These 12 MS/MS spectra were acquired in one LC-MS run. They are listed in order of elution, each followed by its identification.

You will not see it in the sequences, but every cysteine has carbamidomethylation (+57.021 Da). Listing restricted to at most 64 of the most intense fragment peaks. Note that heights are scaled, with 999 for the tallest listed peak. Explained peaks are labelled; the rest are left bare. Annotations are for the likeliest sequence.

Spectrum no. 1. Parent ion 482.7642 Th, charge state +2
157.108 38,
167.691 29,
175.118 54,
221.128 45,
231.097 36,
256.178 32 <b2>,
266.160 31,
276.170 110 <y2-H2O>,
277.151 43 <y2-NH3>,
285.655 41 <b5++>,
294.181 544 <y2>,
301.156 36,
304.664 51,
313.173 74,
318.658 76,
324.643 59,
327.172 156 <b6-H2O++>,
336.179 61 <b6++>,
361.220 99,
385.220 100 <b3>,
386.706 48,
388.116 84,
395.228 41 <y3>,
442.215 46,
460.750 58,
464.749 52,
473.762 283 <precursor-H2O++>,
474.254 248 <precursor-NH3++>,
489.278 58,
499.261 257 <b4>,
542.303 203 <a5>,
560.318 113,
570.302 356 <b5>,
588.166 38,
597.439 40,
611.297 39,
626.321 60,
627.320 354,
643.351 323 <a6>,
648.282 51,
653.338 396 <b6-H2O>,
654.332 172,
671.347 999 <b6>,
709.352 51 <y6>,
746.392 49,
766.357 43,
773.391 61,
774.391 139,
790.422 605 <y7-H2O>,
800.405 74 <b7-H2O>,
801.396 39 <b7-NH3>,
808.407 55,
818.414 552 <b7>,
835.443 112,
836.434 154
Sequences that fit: {"RVENATFK": "confident"}
Intensity explained: 69%

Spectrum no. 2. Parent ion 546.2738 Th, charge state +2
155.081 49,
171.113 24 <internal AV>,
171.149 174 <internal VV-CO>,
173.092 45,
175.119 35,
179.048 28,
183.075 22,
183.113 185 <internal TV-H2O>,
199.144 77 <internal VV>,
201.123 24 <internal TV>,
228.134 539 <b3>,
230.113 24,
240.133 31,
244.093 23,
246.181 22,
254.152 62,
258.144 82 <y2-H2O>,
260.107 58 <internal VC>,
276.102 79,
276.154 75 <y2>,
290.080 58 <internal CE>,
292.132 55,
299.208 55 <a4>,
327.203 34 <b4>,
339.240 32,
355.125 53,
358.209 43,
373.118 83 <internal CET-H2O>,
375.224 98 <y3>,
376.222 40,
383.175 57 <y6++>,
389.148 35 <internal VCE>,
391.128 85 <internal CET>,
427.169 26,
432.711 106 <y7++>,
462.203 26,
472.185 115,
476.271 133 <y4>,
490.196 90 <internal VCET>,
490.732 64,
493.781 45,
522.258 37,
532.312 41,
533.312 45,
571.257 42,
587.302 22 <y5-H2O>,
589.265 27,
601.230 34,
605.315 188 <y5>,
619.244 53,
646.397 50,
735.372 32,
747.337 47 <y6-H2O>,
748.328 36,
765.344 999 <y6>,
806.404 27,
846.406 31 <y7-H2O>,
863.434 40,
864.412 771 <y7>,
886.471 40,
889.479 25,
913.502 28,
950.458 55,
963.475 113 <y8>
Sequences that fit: {"GAVVCETVEK": "confident"}
Intensity explained: 73%

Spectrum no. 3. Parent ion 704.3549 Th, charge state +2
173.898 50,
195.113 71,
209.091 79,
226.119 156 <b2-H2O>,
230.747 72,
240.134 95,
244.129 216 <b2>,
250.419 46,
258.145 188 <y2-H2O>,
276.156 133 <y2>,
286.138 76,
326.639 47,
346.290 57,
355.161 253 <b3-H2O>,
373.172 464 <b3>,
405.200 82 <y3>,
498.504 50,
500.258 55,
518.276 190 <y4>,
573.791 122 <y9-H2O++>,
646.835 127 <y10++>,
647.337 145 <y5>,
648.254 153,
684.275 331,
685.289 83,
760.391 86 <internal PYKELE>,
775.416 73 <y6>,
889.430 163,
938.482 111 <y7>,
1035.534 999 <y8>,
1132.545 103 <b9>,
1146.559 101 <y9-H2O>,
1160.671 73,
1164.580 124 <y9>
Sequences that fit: {"DKEPYKELEEK": "confident"}
Intensity explained: 71%

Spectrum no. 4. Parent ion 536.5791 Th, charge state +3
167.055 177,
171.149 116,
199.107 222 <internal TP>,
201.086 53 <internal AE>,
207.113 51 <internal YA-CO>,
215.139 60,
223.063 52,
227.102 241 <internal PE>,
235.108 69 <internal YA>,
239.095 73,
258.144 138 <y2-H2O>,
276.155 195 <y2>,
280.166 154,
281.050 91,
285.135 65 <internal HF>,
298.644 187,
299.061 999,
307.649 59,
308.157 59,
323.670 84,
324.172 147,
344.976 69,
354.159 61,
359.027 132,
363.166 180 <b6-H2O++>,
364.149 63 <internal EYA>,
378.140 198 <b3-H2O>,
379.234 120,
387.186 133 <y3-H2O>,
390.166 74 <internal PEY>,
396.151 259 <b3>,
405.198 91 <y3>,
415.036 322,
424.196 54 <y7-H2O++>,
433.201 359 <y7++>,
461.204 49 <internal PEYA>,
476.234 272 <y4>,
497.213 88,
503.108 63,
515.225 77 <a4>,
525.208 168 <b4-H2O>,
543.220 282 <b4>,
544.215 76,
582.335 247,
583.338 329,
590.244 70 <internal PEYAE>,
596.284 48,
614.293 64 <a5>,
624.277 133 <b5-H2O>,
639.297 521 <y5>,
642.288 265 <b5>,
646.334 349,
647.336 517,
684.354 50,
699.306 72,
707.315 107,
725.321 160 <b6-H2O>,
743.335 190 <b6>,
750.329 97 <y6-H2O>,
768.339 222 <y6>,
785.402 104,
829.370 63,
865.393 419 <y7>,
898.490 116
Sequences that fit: {"EEHFVTPEYAEEK": "confident"}
Intensity explained: 51%

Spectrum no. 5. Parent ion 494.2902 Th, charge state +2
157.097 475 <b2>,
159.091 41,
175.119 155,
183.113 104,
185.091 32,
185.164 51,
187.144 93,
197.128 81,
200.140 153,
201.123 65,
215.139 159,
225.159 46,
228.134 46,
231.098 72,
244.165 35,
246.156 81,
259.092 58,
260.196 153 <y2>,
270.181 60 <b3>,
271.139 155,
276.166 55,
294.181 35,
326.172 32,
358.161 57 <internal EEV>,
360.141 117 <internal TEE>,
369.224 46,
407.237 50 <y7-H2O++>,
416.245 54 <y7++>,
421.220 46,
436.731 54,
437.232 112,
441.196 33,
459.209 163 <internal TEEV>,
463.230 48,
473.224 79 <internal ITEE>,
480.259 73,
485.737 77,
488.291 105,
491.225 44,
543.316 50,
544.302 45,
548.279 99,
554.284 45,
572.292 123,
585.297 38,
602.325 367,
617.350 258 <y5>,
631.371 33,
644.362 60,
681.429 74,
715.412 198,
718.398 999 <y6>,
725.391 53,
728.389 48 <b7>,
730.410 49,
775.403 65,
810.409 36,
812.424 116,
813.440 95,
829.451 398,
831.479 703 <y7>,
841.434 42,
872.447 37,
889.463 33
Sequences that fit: {"GVITEEVIK": "fairly confident"}
Intensity explained: 43%

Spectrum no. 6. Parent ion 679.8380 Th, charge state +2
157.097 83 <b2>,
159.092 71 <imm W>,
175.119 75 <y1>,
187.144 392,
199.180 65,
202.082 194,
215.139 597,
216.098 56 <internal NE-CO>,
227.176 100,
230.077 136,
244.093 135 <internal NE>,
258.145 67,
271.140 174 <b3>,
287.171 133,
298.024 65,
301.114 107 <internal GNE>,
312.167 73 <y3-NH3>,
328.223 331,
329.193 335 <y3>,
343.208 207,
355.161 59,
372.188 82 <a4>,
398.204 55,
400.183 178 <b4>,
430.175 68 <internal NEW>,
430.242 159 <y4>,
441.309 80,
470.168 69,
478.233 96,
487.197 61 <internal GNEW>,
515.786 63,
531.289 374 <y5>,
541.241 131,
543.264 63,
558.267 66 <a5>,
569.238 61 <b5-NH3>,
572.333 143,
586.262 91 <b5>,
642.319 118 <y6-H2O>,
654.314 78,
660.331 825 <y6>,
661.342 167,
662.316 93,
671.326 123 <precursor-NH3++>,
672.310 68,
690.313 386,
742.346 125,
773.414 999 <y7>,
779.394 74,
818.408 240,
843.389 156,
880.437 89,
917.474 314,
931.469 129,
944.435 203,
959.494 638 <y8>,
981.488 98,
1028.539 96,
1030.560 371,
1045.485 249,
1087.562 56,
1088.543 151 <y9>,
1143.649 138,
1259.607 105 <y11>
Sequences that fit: {"VGNEWIETTPGR": "confident"}
Intensity explained: 46%
Probable co-eluting peptide: TLIIVKPDAMEK, 2+, precursor 679.39. Ions: 215.139 is b2; 328.223 is b3; 441.309 is b4; 478.233 is y4; 690.313 is y6; 818.408 is y7; 917.474 is y8; 1030.560 is y9; 1143.649 is y10

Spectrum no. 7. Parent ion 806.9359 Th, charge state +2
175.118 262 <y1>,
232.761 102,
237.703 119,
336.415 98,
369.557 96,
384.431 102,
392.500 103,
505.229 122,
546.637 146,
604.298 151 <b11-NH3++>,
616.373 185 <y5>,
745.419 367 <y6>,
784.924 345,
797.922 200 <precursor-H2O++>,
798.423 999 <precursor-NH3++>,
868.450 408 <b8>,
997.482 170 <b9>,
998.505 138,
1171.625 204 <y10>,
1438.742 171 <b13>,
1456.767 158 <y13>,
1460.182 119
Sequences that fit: {"RVGELTPDELNTLR": "fairly confident"}
Intensity explained: 69%

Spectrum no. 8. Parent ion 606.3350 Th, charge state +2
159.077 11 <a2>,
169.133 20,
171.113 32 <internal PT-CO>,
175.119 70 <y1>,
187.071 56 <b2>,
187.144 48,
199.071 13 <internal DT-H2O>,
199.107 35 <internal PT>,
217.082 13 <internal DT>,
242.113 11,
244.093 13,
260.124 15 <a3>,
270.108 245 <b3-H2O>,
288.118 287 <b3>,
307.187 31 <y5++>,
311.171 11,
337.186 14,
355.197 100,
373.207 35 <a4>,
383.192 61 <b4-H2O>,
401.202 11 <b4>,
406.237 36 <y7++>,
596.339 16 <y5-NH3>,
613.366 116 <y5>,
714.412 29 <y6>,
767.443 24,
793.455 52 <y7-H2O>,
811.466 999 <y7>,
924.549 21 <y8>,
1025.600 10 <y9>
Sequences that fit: {"ADTIPTPLLDR": "confident"}
Intensity explained: 90%

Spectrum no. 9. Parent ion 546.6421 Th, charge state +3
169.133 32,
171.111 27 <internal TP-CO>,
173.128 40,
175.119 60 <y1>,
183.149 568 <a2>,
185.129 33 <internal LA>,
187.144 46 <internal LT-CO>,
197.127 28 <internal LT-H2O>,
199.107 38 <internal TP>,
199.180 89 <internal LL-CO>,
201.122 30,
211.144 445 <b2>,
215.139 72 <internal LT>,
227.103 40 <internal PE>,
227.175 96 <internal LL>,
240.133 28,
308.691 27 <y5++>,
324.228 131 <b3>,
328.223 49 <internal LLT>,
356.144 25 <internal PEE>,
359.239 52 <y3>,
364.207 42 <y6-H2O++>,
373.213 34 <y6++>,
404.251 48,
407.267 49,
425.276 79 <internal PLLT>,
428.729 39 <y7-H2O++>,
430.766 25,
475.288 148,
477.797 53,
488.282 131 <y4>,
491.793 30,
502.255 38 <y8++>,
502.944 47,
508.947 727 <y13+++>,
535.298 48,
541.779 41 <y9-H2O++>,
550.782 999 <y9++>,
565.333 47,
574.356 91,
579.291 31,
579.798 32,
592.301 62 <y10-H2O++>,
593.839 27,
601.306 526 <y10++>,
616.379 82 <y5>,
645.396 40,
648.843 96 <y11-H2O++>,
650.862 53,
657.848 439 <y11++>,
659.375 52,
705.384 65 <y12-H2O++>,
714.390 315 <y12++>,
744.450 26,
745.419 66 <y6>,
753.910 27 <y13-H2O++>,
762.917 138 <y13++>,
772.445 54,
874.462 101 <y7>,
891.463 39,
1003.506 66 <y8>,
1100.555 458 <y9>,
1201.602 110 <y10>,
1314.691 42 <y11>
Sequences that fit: {"IPLLTPEEEKELAR": "confident"}
Intensity explained: 86%

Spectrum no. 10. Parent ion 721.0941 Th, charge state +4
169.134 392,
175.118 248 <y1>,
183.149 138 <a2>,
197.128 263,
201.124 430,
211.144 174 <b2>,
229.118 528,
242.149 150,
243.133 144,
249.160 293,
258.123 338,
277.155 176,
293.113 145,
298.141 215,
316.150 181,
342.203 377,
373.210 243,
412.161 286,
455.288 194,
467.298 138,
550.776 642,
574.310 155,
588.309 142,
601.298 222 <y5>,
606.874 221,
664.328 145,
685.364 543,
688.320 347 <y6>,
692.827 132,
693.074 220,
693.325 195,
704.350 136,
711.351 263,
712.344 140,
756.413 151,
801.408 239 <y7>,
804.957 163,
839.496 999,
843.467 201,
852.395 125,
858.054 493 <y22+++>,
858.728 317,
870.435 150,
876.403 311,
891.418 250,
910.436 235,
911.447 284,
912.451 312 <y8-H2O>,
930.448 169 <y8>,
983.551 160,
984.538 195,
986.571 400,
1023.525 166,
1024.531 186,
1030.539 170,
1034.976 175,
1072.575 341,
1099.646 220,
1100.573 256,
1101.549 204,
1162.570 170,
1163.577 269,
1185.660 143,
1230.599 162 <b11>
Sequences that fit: {"IPVFYGHSESISM[Oxidation]ETEKEISPEEAR": "fairly confident"}
Intensity explained: 15%
Probable co-eluting peptide: EVILFPQLKPEK, 2+, precursor 720.93. Ions: 229.118 is b2; 342.203 is b3; 373.210 is y3; 455.288 is b4; 839.496 is y7; 986.571 is y8; 1099.646 is y9

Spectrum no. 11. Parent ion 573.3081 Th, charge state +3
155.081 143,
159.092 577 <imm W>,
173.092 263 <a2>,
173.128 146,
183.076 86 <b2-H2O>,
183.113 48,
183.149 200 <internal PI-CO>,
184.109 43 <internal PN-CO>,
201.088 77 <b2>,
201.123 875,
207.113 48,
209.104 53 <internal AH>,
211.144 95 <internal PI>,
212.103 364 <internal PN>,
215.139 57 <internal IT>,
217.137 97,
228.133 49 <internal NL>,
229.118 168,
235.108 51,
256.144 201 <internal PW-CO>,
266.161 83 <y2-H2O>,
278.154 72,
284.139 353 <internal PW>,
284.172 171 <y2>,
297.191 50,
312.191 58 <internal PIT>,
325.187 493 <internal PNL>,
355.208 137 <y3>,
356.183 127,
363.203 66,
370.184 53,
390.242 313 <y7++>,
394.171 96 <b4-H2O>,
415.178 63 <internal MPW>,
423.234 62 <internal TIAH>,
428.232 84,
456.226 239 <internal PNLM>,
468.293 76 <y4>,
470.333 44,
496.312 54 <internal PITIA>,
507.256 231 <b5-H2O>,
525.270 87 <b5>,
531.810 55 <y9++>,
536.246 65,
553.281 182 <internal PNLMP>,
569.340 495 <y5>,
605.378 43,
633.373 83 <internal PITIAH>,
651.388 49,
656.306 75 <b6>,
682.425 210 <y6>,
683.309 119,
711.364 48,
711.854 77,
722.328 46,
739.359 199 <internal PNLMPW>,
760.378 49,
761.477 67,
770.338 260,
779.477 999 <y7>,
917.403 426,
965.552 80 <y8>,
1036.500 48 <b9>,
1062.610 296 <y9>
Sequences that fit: {"EAPNLMPWPITIAHK": "confident"}
Intensity explained: 69%

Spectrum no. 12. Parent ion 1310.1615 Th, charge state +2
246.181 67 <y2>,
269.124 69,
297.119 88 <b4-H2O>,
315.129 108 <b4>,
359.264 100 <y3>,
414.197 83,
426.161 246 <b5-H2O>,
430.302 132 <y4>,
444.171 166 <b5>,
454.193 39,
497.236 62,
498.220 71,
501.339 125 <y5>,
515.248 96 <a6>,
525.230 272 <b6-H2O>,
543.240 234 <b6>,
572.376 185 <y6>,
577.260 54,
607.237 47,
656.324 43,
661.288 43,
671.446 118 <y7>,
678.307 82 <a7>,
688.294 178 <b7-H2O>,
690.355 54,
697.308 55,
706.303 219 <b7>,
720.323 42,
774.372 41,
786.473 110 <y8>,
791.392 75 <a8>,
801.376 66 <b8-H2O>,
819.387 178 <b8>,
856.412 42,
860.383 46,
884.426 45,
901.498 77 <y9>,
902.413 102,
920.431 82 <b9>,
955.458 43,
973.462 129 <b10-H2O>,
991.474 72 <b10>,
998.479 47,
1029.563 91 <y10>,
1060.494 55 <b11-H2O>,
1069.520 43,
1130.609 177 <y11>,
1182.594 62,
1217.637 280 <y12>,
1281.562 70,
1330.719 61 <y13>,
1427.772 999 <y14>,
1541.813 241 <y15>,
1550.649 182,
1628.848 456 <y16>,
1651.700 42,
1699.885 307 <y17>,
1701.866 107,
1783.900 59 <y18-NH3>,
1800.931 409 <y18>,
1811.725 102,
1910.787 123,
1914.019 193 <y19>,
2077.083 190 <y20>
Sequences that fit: {"EGGAEVYLTASNPLSTQDDVAAALVK": "confident"}
Intensity explained: 79%

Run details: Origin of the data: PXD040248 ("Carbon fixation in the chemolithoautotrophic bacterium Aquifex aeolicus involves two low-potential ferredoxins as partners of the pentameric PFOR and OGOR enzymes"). The sample was prepared from Aquifex aeolicus. Recorded for this sample: strain: VF5; material: cells; medium: SME mineral medium with thiosulfate under H2/CO2; time: late exponential phase; extract: total protein extract (5% SDS), S-Trap digestion. Digestion enzyme: trypsin. Recorded with HCD fragmentation (instrument: Q Exactive).